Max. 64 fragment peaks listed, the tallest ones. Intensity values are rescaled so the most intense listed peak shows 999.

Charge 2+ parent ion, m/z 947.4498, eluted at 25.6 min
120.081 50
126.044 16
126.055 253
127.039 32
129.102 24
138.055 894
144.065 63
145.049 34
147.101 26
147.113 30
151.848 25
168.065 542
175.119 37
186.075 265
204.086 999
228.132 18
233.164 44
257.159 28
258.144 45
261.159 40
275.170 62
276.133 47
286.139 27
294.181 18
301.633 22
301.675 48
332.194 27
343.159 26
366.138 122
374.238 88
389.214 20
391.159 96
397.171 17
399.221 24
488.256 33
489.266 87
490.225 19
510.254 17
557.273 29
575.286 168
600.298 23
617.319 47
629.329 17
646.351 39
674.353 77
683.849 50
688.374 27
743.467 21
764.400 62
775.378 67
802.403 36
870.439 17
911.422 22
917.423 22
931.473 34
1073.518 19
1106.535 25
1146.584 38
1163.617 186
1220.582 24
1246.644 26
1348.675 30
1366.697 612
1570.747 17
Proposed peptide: IFTN[Glycan:HexNAc2Hex2]ISGHFK, probability 0.90
Error: +3.8 ppm
Backbone bonds with an ion: 6 of 9
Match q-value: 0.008
Taxon: Mus musculus
Order not fixed by the main ion series: I1-F2, T3-N4, G7-H8
Fragment matches: 120.08: imm(F); 129.10: y1-18; 138.06: oxonium HexNAc fragment; 144.07: oxonium HexNAc fragment; 147.11: y1; 168.07: oxonium HexNAc-2H2O; 186.08: oxonium HexNAc-H2O; 204.09: oxonium HexNAc; 228.13: int(NI); 233.16: a2; 258.14: int(ISG); 261.16: b2; 294.18: y2; 366.14: oxonium HexHexNAc; 488.26: y4; 557.27: y5-18; 575.29: y5; 683.85: Y1^2+; 688.37: y6; 870.44: b8; 1163.62: Y0; 1366.70: Y1

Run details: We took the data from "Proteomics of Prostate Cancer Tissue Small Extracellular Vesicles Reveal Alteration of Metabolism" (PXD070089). Organism(s): Mus musculus. The peptides come from proteins digested with trypsin. Fragmentation by HCD; spectra measured on Q Exactive HF.